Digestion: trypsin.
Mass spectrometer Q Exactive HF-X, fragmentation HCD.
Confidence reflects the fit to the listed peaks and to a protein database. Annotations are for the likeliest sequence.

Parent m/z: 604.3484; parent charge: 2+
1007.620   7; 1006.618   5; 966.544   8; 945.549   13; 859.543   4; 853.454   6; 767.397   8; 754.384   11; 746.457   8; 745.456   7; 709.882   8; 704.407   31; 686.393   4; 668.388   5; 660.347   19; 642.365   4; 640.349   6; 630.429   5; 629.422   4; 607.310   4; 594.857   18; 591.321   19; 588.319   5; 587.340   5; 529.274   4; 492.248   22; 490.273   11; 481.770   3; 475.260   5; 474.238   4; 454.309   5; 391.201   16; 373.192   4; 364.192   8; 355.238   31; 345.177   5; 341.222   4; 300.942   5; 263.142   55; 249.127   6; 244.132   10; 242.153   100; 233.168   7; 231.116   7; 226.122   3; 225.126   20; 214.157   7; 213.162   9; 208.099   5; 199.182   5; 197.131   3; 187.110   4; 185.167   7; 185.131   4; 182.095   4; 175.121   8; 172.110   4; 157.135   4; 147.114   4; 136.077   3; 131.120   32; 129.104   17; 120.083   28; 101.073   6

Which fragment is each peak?
m/z 263.142: y2 +PF
m/z 364.192: y3 +T
m/z 607.310: y5 +DK
m/z 754.384: y6 +F
m/z 853.454: y7 +V
m/z 966.544: y8 +L
m/z 242.153: b2 +LQ
m/z 355.238: b3 +L
m/z 454.309: b4 +V
m/z 945.549: b8
m/z 475.260: y4-NH3
m/z 225.126: b2-NH3
m/z 214.157: a2
m/z 185.167: internal LV-CO
m/z 213.162: internal LV
m/z 244.132: internal DK
m/z 341.222: internal QLV
m/z 391.201: internal FDK
m/z 490.273: internal VFDK
m/z 492.248: internal FDKT
m/z 101.073: immonium Q
m/z 120.083: immonium F

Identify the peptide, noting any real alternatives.
LQLVFDKTPF - 0.99

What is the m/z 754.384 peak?
You are looking at y6 at m/z 754.384, which corresponds to the last 6 residues (FDKTPF), charge 1+.

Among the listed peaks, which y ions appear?
y2, y3, y5, y6, y7 and y8.

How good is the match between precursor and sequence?
Theoretical m/z = 604.3397, thus error = +14.4 ppm.